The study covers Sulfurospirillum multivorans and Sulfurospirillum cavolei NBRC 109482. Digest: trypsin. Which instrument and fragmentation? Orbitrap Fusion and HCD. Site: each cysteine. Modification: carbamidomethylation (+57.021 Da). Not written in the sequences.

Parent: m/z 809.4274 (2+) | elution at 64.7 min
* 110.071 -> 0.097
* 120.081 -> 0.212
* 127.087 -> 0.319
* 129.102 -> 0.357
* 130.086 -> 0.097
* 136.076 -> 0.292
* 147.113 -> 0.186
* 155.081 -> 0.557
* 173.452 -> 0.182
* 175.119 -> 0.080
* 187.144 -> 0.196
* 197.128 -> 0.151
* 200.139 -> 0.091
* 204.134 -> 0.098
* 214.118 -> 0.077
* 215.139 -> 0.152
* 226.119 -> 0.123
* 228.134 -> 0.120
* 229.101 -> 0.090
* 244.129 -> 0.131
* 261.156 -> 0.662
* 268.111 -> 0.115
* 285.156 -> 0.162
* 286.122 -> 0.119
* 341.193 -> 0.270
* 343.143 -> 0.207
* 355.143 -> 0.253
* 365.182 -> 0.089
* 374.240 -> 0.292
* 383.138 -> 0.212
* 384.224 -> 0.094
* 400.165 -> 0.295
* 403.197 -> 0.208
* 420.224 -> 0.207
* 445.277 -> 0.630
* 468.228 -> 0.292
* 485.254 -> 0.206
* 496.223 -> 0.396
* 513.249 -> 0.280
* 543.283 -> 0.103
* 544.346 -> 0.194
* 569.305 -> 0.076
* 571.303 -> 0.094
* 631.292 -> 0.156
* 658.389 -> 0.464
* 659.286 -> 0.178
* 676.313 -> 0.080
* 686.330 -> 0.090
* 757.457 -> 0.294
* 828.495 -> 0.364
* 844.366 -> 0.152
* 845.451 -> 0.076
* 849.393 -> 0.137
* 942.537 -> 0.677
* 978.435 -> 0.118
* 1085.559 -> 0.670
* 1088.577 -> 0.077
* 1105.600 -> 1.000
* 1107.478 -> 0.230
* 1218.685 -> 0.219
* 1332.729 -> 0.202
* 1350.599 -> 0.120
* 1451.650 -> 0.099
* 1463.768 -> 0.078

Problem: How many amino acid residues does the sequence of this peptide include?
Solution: Residues: 15.

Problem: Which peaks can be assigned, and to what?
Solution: 147.113 y1 +K, 261.156 y2 +N, 374.240 y3 +I, 445.277 y4 +A, 544.346 y5 +V, 658.389 y6 +N, 757.457 y7 +V, 828.495 y8 +A, 942.537 y9 +N, 1105.600 y10 +Y, 1218.685 y11 +L, 1332.729 y12 +N, 1463.768 y13 +M, 155.081 b2 +GP, 286.122 b3 +M, 400.165 b4 +N, 513.249 b5 +L, 676.313 b6 +Y, 129.102 y1-H2O, 130.086 y1-NH3, 244.129 y2-NH3, 1088.577 y10-NH3, 268.111 b3-H2O, 383.138 b4-NH3, 496.223 b5-NH3, 659.286 b6-NH3, 844.366 b8-NH3, 127.087 a2, 485.254 a5, 200.139 internal-NL-CO, 214.118 internal-VN, 228.134 internal-NL, 229.101 internal-PM, 285.156 internal-NAV, 343.143 internal-PMN, 384.224 internal-AVNV, 136.076 imm(Y)

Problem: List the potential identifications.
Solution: GPMNLYNAVNVAINK
Estimated probability: 0.99